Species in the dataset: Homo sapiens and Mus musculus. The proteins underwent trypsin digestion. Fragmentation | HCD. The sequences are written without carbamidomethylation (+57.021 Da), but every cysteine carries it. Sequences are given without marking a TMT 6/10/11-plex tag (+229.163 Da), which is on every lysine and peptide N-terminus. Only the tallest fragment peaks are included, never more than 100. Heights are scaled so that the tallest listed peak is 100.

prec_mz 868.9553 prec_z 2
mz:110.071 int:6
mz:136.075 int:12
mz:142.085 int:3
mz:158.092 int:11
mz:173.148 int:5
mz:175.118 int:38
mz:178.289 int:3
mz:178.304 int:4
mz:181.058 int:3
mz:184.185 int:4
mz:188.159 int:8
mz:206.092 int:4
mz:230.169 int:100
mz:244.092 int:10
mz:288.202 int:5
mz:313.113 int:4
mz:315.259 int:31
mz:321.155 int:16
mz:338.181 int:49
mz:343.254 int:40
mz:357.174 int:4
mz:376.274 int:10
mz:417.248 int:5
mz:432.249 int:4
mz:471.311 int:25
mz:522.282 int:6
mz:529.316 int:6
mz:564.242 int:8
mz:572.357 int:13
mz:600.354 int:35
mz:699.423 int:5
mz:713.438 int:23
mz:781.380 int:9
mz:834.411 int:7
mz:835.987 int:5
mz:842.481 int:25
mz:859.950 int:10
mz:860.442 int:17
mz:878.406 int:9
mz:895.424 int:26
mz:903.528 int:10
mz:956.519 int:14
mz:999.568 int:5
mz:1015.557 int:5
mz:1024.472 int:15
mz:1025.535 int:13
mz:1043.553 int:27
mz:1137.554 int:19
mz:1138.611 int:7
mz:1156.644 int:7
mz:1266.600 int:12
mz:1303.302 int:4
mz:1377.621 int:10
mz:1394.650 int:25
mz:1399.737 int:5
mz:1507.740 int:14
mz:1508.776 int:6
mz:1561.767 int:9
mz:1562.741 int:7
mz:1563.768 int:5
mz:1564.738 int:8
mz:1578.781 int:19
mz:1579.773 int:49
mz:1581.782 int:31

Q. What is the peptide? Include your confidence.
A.
- LQEIENSINEYR: almost certain

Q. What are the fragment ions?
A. intact tag = 230.17 | y2 = 338.18 | b1 = 343.25 | y1 = 175.12 | b3 = 600.35 | a1 = 315.26 | b7 = 1043.55 | y7 = 895.42 | b2 = 471.31 | b5 = 842.48 | y11 = 1394.65 | b4 = 713.44 | y9 = 1137.55 | precursor-NH3^2 = 860.44 | y2-NH3 = 321.16 | y8 = 1024.47 | b6 = 956.52 | a3 = 572.36 | b7-H2O = 1025.54 | imm Y = 136.08 | y10 = 1266.60 | y1-NH3 = 158.09 | precursor-H2O^2 = 859.95 | y11-NH3 = 1377.62 | int EN = 244.09 | y7-NH3 = 878.41 | y6 = 781.38 | y4-NH3 = 564.24 | b8 = 1156.64 | b10 = 1399.74 | a7 = 1015.56 | int IEN = 357.17

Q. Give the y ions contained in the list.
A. y1, y2, y6, y7, y8, y9, y10 and y11.

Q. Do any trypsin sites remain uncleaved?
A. There are none.